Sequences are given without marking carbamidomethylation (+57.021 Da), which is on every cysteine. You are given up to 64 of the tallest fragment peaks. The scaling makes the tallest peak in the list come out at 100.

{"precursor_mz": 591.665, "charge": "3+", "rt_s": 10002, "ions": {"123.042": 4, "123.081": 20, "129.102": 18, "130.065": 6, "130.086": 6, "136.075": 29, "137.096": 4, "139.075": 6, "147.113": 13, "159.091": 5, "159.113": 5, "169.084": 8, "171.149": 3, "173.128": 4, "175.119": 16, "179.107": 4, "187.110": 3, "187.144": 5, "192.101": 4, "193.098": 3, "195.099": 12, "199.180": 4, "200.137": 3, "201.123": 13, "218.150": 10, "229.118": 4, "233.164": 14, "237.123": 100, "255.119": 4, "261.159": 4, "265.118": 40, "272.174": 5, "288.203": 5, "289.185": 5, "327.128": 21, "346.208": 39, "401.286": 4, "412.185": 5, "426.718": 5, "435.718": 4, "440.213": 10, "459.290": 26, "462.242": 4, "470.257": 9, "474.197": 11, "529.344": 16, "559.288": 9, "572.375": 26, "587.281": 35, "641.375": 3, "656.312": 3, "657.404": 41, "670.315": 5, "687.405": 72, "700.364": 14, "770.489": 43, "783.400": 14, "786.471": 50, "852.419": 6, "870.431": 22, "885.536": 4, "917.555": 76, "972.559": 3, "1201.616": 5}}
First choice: LPNDFLTSVVDLIGAAK
Confidence: confident
Could also be: n/a
Modifications: none
Calculated mass: 1771.9720 Da
Matched intensity: 44%
Order not shown by the fragments: L1-D4
Fragment assignments: y_1 at 147.113, y_2 at 218.150, y_3 at 289.185, y_4 at 346.208, y_5 at 459.290, y_6 at 572.375, y_7 at 687.405, y_8 at 786.471, y_9 at 885.536, y_10 at 972.559, b_4 at 440.213, b_5 at 587.281, b_6 at 700.364, b_11 at 1201.616, y_1-H2O at 129.102, y_1-NH3 at 130.086, y_2-H2O at 200.137, y_2-NH3 at 201.123, b_7-H2O at 783.400, b_8-H2O at 870.431, a_5 at 559.288, internal PND at 327.128, internal PNDF at 474.197

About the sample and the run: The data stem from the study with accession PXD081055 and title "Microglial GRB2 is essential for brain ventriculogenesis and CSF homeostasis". The analysed material came from Mus musculus. Experimental condition: material: whole brain; genotype: microglia-specific Grb2 knockout (Cx3cr1-Cre Grb2 fl/fl); health: hydrocephalus. Enzymatic digestion was performed using trypsin. Recorded with HCD fragmentation (instrument: Q Exactive Plus).